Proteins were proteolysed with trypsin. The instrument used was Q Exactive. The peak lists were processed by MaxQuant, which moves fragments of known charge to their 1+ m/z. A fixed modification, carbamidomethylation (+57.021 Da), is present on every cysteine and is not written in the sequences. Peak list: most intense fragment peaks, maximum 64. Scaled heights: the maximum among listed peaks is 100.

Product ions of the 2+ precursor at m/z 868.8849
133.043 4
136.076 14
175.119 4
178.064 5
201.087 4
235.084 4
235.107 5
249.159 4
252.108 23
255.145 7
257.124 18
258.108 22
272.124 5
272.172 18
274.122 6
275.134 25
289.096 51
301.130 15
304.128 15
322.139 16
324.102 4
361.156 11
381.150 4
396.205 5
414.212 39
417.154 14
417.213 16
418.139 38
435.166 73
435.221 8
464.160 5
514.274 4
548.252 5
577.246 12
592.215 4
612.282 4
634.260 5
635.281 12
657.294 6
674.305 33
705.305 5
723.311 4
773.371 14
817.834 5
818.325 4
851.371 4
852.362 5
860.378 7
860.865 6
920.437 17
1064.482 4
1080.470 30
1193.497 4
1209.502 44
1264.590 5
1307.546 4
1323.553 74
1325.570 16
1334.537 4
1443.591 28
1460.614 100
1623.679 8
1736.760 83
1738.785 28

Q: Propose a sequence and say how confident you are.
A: LYHNECFVCQNPR (almost certain, 99%)

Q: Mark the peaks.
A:
mz,ion
133.043,imm(C(cam))
136.076,imm(Y)
175.119,y1
249.159,a2
252.108,int HN
255.145,y2-NH3
272.172,y2
289.096,int CQ
301.130,int YH
381.150,int HNE
396.205,b3-H2O
414.212,b3
514.274,y4
657.294,b5
674.305,y5
773.371,y6
860.378,parent-NH3^2+
920.437,y7
1080.470,y8
1209.502,y9
1323.553,y10
1334.537,b10-NH3
1443.591,y11-NH3
1460.614,y11
1623.679,y12
1736.760,parent

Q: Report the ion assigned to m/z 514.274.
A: At m/z 514.274: y4, corresponding to the last 4 residues (QNPR), charge 1+.

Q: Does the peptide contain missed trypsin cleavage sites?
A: There are none.

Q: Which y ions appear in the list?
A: y1, y2, y4, y5, y6, y7, y8, y9, y10, y11 and y12.